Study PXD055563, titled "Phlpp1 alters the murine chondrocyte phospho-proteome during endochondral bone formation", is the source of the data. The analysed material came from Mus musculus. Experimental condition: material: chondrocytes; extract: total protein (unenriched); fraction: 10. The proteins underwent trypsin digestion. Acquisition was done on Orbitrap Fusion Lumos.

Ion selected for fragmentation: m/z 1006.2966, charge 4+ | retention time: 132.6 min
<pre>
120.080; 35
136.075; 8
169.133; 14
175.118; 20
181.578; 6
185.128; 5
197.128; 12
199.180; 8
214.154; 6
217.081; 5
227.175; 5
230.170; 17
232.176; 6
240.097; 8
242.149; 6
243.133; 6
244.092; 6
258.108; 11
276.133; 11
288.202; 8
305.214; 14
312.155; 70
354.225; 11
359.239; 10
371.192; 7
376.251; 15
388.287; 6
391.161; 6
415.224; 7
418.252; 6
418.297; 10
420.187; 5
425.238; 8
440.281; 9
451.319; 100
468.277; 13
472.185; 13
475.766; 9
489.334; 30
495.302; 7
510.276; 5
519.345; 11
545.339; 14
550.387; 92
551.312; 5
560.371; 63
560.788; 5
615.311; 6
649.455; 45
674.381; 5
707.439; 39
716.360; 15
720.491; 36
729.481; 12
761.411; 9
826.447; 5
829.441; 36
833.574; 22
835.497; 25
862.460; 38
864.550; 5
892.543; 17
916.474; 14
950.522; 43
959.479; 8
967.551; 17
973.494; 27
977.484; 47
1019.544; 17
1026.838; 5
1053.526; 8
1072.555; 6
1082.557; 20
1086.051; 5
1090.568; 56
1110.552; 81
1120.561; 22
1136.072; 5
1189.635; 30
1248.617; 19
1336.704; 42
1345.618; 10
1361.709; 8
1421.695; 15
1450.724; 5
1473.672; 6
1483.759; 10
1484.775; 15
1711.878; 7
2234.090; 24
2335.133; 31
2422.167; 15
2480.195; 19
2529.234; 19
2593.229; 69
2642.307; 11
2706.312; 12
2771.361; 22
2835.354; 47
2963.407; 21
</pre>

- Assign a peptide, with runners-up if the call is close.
  [TMTpro]-YM[Oxidation]TISGFQIEETIDRETSGNLEQLLLAVVK[TMTpro] [near certain]

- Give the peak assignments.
  y1 = 451.319, y2 = 550.387, y3 = 649.455, y4 = 720.491, y5 = 833.574, b1 = 468.277, b2 = 615.311, b3 = 716.360, b4 = 829.441, b5 = 916.474, b6 = 973.494, b7 = 1120.561, b8 = 1248.617, b9 = 1361.709, b16 = 2234.090, b17 = 2335.133, b18 = 2422.167, b20 = 2593.229, b21 = 2706.312, b22 = 2835.354, b23 = 2963.407, b2-CH4SO = 551.312, b22-CH4SO = 2771.361, a1 = 440.281, int. QIE = 371.192, int. SGFQ = 420.187, immonium F = 120.080, immonium Y = 136.075, tag ion = 305.214
Further peaks fit a co-eluting peptide: [TMTpro]-AIAFQDC[Carbamidomethyl]PVDLFFVLDTSESVALR/3 at m/z 1006.52, with y1 = 175.118, y2 = 288.202, y3 = 359.239, b2 = 489.334, y5 = 545.339, b3 = 560.371, y6 = 674.381, b4 = 707.439, y7 = 761.411, b5 = 835.497, y8 = 862.460, b6 = 950.522, y9 = 977.484, y10 = 1090.568, b7 = 1110.552, y11 = 1189.635, y12 = 1336.704, b10 = 1421.695, y15 = 1711.878, y22 = 2529.234, y23 = 2642.307